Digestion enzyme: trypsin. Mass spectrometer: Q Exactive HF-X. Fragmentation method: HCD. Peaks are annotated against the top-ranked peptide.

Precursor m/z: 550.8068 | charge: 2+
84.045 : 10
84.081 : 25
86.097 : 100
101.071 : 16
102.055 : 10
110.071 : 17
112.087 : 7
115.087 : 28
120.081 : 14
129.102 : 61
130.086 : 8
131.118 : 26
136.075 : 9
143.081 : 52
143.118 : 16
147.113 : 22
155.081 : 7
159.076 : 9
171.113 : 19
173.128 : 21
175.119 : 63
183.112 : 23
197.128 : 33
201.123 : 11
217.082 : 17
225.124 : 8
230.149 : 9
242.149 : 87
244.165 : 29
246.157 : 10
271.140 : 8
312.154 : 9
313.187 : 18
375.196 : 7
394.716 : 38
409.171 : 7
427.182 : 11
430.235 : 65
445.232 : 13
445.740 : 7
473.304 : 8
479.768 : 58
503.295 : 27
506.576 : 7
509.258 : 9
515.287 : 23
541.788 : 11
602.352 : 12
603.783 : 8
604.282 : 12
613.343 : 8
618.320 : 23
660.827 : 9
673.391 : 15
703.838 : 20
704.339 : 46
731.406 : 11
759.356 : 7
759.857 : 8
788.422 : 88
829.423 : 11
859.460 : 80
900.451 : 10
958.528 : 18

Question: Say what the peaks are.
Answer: 175.119 y1; 375.196 y3; 503.295 y4; 618.320 y5; 731.406 y6; 788.422 y7; 394.716 y7^2; 859.460 y8; 430.235 y8^2; 958.528 y9; 479.768 y9^2; 515.287 y10^2; 143.081 b2; 242.149 b3; 313.187 b4; 115.087 a2; 143.118 internal AV-28; 171.113 internal AV; 84.045 imm. E-18; 84.081 imm. K-17; 86.097 imm. L/I; 102.055 imm. E; 112.087 imm. R-17

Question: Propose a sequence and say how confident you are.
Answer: AAVAGLDKAER (prob. 99%)

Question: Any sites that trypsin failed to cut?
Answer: The peptide has 1, after K8.